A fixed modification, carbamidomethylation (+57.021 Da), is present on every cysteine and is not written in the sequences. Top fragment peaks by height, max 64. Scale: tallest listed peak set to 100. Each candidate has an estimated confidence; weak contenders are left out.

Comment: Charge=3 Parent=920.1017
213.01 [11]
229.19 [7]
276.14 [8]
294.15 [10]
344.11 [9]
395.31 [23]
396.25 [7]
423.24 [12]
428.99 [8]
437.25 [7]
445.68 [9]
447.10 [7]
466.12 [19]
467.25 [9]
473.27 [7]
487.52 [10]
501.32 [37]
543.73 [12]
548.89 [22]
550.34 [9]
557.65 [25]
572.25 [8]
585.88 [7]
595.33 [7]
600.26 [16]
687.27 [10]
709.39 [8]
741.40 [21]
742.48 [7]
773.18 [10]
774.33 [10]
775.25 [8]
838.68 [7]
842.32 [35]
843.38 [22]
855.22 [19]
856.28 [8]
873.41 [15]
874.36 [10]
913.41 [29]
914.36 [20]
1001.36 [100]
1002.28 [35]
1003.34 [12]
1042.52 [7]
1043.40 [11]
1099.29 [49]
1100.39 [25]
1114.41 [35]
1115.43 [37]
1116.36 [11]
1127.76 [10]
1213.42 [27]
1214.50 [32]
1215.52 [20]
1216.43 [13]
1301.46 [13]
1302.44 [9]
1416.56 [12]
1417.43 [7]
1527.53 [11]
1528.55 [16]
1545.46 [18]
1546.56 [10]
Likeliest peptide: unassigned

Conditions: The digest was prepared with trypsin. The mass spectrometer used was Orbitrap Fusion, with HCD as the fragmentation method. The fragment scans are low resolution (about ±0.5 m/z).